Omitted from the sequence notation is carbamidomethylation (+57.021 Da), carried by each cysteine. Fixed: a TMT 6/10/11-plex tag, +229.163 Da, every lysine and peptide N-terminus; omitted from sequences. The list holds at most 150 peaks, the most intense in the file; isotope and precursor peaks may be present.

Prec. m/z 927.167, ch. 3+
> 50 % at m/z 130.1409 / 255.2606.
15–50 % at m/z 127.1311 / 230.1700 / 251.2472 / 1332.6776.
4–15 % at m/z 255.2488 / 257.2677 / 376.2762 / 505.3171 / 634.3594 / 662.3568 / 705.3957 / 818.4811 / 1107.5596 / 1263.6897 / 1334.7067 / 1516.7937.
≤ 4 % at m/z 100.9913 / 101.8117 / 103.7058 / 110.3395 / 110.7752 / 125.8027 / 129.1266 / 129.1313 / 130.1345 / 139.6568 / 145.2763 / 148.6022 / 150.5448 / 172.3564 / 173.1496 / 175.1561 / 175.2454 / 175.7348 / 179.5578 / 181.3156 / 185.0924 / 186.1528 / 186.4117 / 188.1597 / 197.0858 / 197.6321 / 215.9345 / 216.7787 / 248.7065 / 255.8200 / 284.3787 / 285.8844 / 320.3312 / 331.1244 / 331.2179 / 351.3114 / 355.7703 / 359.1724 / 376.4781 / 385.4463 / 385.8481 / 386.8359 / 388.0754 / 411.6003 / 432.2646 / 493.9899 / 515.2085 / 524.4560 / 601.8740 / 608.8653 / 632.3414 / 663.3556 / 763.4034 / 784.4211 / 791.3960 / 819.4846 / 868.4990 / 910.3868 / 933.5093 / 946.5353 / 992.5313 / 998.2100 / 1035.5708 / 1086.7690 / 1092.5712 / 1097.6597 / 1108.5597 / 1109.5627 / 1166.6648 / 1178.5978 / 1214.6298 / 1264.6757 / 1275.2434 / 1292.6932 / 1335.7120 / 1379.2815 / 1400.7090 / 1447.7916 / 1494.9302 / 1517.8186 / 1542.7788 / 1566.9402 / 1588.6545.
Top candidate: TTTEEKN[+0.9840]ALPSSQDIAEEK - 0.99
Modified residues: deamidation on N7
Chemical formula: C110[13C]12H202N25[15N]3O44
Explained intensity: 43%
Backbone bonds with an ion: 13 of 18
Protein: Thymosin beta (MGAL_10B004180, A0A8B6DFA7)
Location: 219-237
Neutral mass: 2778.479 Da
Order taken from the database: T3-E4, K6-N7, P10-Q13
Peak annotations:
127.1311  tag reporter
129.1266  tag reporter
129.1313  tag reporter
130.1345  tag reporter
130.1409  tag reporter
230.1700  cleaved tag
331.1244  internal SQD
331.2179  b1
376.2762  y1
432.2646  b2
505.3171  y2
515.2085  internal PSSQD
632.3414  b7^2
634.3594  y3
662.3568  b4
663.3556  b4 M+1
705.3957  y4
763.4034  a5
791.3960  b5
818.4811  y5
819.4846  y5 M+1
933.5093  y6
1263.6897  b7
1332.6776  y10
1334.7067  b8
1335.7120  b8 M+1
1447.7916  b9
1516.7937  y12

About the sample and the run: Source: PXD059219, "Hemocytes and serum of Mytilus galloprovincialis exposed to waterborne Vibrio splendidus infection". The origin of the sample is Mytilus galloprovincialis. Sample details: run type: fraction series; material: hemocytes; tmt mix: 5 control and 5 Vibrio splendidus infected pools; fraction: high pH fraction 3. Proteins were digested with trypsin. MS/MS acquired on LTQ Orbitrap Elite.